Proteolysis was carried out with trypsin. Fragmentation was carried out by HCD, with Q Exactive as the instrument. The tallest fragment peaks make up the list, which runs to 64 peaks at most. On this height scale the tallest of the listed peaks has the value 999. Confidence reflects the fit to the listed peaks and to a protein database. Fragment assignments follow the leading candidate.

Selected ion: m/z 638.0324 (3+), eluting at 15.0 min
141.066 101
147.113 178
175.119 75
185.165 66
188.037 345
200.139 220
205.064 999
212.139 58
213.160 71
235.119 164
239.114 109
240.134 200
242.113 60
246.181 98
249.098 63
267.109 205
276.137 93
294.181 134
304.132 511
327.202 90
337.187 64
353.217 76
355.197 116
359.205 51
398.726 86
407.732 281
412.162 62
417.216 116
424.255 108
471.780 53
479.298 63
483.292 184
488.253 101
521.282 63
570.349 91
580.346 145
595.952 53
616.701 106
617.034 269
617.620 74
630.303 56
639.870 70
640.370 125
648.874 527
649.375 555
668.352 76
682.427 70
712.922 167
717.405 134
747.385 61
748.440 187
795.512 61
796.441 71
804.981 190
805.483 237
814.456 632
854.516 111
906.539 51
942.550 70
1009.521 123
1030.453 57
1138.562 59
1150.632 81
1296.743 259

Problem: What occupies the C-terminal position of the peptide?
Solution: The residue is lysine (K).

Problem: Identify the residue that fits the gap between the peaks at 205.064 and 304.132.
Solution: The separation is 99.068, consistent with valine (V) at residue mass 99.068.

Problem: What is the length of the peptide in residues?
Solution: Length: 17 residues.

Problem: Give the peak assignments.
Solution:
147.11 → y1 +K
294.18 → y2 +F
479.30 → y3 +K(cam)
580.35 → y4 +T
717.41 → y5 +H
359.21 → y5^2
814.46 → y6 +P
407.73 → y6^2
942.55 → y7 +K
471.78 → y7^2
1296.74 → y11
648.87 → y11^2
712.92 → y12^2 +K
748.44 → y13^2 +A
804.98 → y14^2 +L
854.52 → y15^2 +V
205.06 → b2 +GM(ox)
304.13 → b3 +V
417.22 → b4 +L
488.25 → b5 +A
796.44 → y6-H2O
398.73 → y6-H2O^2
639.87 → y11-H2O^2
141.07 → b2-CH4SO
240.13 → b3-CH4SO
353.22 → b4-CH4SO
424.26 → b5-CH4SO
906.54 → b10-CH4SO
276.14 → a3
616.70 → precursor-CH4SO^3
185.17 → internal-VL-CO
200.14 → internal-AK
213.16 → internal-VL
235.12 → internal-PH
239.11 → internal-HT
242.11 → internal-PGS
355.20 → internal-PGSI
483.29 → internal-PGSIK
521.28 → internal-PHTK(cam)
668.35 → internal-PHTK(cam)F
649.38 → y11^2 13C
805.48 → y14^2 13C

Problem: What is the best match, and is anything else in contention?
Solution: GM(ox)VLAKPGSIKPHTK(cam)FK - 90%

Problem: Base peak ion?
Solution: m/z 205.064 is due to b2, that is, the first 2 residues (GM), charge 1+.

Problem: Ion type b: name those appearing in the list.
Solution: b2, b3, b4 and b5.

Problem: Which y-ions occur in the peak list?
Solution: y1, y2, y3, y4, y5, y6, y7, y11, y12, y13, y14 and y15.